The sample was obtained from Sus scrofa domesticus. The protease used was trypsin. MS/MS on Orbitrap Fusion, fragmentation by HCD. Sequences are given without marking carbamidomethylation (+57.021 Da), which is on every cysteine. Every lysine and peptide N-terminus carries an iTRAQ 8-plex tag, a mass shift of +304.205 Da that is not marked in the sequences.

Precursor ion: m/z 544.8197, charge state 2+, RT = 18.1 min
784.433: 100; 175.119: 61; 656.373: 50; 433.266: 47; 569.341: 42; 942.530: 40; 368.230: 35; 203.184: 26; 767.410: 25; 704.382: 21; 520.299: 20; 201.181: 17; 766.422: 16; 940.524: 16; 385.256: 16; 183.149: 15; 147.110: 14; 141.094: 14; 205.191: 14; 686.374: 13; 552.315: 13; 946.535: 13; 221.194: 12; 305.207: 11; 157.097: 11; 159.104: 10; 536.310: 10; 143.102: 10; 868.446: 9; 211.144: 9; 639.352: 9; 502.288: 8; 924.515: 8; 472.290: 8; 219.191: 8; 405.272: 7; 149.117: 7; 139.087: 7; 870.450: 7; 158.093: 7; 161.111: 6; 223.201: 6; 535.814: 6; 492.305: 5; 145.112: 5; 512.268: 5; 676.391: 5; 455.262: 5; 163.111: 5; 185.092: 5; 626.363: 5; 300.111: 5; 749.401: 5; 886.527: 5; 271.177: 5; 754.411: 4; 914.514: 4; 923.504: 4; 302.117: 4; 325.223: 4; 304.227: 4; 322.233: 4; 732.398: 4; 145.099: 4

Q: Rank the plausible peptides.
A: QSPSPIR
Certainty: 0.95

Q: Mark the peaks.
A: internal-SP-CO at 157.10, y1-NH3 at 158.09, y1 at 175.12, internal-PI-CO at 183.15, internal-SP at 185.09, internal-PI at 211.14, y2-NH3 at 271.18, y3-NH3 at 368.23, y3 at 385.26, a1 at 405.27, b1 at 433.27, y4-NH3 at 455.26, y4 at 472.29, a2 at 492.31, b2-H2O at 502.29, b2 at 520.30, p-H2O++ at 535.81, p-NH3++ at 536.31, y5-NH3 at 552.32, y5 at 569.34, y6-NH3 at 639.35, y6 at 656.37, a4 at 676.39, b4-H2O at 686.37, b4 at 704.38, a6 at 886.53, b6 at 914.51

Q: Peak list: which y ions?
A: y1, y3, y4, y5 and y6.